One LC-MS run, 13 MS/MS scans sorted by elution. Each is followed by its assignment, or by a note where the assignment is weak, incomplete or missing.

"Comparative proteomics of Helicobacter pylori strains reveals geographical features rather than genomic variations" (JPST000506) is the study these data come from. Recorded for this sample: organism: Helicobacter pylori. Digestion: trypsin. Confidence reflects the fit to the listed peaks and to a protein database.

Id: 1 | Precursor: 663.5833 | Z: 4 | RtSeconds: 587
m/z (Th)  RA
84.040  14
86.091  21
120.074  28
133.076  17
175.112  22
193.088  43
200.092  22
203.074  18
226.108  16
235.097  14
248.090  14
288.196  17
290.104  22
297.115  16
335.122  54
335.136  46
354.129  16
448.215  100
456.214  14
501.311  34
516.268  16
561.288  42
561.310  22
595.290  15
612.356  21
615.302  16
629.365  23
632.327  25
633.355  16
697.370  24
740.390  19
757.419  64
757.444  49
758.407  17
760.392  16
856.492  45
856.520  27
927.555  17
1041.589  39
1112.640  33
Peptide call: (+57.02)-YNILAQSGSFAMAQANAVQQNVLR
Reliability: 40%
Assignments: {"b3": 448.22, "y6": 757.44, "b2": 335.14, "y7": 856.49, "y9": 1041.59, "y4": 501.31, "y5": 629.37, "b4": 561.31, "y5-NH3": 612.36, "y6-NH3": 740.39, "y8": 927.56, "b6": 760.39, "b5-NH3": 615.30}

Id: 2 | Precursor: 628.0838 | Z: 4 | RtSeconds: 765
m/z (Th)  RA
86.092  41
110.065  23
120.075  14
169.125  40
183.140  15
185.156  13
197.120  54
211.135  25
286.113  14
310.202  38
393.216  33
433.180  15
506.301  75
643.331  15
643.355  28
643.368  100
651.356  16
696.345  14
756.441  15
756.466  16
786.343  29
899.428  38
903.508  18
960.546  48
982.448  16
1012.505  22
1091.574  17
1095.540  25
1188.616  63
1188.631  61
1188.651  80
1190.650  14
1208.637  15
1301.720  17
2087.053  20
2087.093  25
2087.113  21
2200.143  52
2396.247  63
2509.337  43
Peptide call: unassigned

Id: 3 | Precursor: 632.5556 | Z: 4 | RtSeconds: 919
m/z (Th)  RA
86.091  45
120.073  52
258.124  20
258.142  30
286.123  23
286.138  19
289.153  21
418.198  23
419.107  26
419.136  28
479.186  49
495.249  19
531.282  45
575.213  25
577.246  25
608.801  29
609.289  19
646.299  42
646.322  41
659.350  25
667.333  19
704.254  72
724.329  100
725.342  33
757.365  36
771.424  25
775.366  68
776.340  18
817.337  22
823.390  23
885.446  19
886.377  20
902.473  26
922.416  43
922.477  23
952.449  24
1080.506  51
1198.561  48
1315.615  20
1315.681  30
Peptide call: AQLHHAIMSASSVIEEVFN(-17.03)DFAK
Reliability: 35%
Assignments: {"y6": 724.33, "y13-H2O++": 725.34, "b13-H2O": 1315.68, "b12-H2O++": 608.80, "b8": 902.47, "b7": 771.42, "y8": 952.45, "y7": 823.39, "b13++": 667.33, "b8-NH3": 885.45, "b9++": 495.25, "b12-NH3++": 609.29}

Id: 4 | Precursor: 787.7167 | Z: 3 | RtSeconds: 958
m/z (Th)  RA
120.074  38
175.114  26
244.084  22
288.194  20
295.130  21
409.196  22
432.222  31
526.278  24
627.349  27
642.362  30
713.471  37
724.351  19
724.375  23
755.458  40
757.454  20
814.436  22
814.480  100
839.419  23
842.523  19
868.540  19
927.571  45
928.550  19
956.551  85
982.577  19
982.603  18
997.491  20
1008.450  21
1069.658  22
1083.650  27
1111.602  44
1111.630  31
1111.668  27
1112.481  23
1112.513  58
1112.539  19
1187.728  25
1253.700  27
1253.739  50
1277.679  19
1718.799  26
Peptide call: ETITVVPGASFFN(+0.98)SADSFAMIR
Reliability: 60%
Assignments: {"y10": 1112.51, "y16": 1718.80, "b5-H2O": 526.28, "y6": 724.38, "y7": 839.42, "y9": 997.49}

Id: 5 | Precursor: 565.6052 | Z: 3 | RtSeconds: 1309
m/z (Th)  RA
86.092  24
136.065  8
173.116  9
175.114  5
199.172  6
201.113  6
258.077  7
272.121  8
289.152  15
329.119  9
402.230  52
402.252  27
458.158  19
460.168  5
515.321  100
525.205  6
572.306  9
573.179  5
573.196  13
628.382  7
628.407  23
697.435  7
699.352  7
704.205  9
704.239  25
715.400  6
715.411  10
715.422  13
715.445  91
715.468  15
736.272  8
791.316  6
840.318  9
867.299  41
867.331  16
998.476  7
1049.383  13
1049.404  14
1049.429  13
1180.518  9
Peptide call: SLSSYDENGNLIAPSK
Reliability: 45%
Assignments: {"y5": 515.32, "y4": 402.23, "y6": 628.41, "b10-H2O": 1049.43, "b11": 1180.52}

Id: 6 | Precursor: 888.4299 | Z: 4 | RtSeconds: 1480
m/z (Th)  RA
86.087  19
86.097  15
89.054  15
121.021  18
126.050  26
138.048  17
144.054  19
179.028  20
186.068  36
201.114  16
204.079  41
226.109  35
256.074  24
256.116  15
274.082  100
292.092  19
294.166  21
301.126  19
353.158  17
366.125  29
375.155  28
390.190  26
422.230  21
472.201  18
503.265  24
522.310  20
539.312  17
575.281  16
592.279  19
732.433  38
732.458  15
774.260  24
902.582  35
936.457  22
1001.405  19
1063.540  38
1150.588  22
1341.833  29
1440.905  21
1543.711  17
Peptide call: YHGN(+0.98)GEDLNALISSDNLVPYNISGQDLFLGADK
Reliability: 50%
Assignments: {"y10": 1063.54, "b7": 774.26, "y11": 1150.59, "b2": 301.13, "b9": 1001.41, "immonium L/I": 86.10}

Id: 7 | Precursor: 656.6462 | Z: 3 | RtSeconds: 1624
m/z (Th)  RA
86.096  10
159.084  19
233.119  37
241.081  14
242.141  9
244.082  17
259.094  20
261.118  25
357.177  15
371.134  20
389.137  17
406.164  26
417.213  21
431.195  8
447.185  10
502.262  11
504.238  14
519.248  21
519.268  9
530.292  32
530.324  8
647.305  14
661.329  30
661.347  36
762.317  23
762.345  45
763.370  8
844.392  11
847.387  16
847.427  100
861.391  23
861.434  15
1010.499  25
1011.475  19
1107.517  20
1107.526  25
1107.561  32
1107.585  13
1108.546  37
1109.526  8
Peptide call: (+57.02)-NSFLQDVPYWMLQNR
Reliability: 65%
Assignments: {"y6": 847.43, "b6": 762.35, "y5": 661.35, "y10++": 661.33, "b3": 406.16, "y8": 1107.53, "y7": 1010.50, "y3": 417.21, "b4": 519.25, "internal LQD": 357.18, "b5": 647.31, "b7-NH3": 844.39, "immonium L/I": 86.10}

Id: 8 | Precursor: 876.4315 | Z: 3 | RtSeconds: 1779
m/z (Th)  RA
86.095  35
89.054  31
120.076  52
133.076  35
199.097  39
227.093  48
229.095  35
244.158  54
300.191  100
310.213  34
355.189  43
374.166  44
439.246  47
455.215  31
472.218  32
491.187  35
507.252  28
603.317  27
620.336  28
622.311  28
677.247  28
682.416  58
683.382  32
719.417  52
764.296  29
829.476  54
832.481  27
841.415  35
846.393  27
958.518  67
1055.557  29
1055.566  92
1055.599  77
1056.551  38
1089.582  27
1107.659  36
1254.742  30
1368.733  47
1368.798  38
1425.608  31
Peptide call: (+57.02)-SSFKLPMFDADEFPEFPVIEPK
Reliability: 25%
Close rivals: SSFK(+57.02)LPMFDADEFPEFPVIEPK (prob. 10%)
Assignments (best match): {"y9": 1055.57, "y8": 958.52, "y7": 829.48, "internal EFP": 374.17, "immonium L/I": 86.10, "internal PVI": 310.21, "b5": 620.34, "b4": 507.25}

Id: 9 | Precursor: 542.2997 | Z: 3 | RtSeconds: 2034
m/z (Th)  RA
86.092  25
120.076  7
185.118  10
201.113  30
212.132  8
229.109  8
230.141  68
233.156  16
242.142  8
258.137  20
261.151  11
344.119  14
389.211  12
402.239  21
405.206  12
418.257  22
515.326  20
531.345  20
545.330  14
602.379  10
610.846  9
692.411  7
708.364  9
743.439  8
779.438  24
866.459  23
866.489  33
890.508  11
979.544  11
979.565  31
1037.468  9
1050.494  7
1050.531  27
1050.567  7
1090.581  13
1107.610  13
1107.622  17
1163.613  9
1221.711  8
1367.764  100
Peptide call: (+57.02)-SLFLQLSSFLERK
Reliability: 70%
Assignments: {"y11": 1367.76, "y8": 979.57, "y6": 779.44, "y7": 866.46, "y9-NH3": 1090.58, "y9": 1107.61, "b3": 405.21, "y10++": 610.85, "y5": 692.41}

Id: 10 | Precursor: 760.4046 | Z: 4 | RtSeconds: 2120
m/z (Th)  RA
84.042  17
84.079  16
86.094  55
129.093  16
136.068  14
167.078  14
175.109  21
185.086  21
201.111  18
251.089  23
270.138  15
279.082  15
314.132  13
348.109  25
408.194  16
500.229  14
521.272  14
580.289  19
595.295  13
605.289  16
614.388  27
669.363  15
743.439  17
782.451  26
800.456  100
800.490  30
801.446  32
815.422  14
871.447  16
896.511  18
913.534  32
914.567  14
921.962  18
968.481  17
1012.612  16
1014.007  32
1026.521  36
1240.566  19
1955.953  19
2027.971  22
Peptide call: (+57.02)-SPLDNKPFEEYLHSQIAVIGENILVR
Reliability: 30%
Assignments: {"y7": 800.46, "immonium L/I": 86.09, "y8": 913.53, "b17++": 1014.01, "y5": 614.39, "y7-H2O": 782.45, "b16": 1955.95, "y8-NH3": 896.51, "y6": 743.44, "y9": 1012.61}

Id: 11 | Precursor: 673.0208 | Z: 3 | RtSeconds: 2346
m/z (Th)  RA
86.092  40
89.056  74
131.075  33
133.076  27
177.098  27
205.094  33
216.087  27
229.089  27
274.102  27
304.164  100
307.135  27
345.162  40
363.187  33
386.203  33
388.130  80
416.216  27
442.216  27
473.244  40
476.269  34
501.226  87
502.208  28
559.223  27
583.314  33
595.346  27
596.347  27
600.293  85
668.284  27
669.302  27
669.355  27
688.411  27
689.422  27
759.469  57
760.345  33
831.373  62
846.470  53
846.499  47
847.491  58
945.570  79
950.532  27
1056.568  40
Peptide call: (+57.02)-TGDGLVC(+57.02)ALQVSALVLESK
Reliability: 60%
Assignments: {"b5": 501.23, "b6": 600.29, "y9": 945.57, "b8": 831.37, "y7": 759.47, "y8": 846.50, "y4": 476.27, "y3": 363.19, "internal QVSA": 386.20, "y6": 688.41}

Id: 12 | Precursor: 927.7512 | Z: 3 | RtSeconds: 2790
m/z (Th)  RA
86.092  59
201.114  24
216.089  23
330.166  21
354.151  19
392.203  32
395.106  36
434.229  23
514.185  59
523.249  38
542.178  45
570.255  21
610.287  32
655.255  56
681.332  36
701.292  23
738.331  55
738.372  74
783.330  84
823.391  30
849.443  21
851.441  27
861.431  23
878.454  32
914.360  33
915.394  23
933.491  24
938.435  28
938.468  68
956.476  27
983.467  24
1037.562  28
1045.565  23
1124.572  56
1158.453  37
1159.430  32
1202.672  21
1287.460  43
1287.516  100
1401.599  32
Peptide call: C(+39.99)GGHFIQMEDEISGISVSLGASMSGTK
Reliability: 70%
Assignments: {"b7": 783.33, "y10": 938.47, "a5": 514.19, "y12": 1124.57, "b6": 655.26, "y8": 738.33, "b5": 542.18, "b11": 1287.46, "y5": 523.25, "b10": 1158.45, "b4": 395.11, "y7": 681.33, "b8": 914.36, "y6": 610.29, "y9": 851.44, "y18-NH3++": 861.43, "internal EIS": 330.17}

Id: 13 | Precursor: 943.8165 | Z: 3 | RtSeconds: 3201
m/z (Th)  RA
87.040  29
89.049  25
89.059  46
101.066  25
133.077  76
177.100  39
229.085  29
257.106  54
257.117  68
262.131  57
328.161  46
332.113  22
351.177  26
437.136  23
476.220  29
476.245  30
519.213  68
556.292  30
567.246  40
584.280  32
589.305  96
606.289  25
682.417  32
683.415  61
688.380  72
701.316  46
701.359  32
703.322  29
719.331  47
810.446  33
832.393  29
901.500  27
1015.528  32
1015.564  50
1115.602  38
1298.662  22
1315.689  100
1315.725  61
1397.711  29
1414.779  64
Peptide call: (+57.02)-AQFDSLIGNANNLVSNVNNVVLDVDK
Reliability: 40%
Assignments: {"y12": 1315.69, "y6": 688.38, "b4": 519.21, "y13": 1414.78, "b6": 719.33, "b6-H2O": 701.32, "internal NVN": 328.16, "y9": 1015.53, "y4": 476.25, "y13-NH3": 1397.71, "y8": 901.50, "y12-NH3": 1298.66}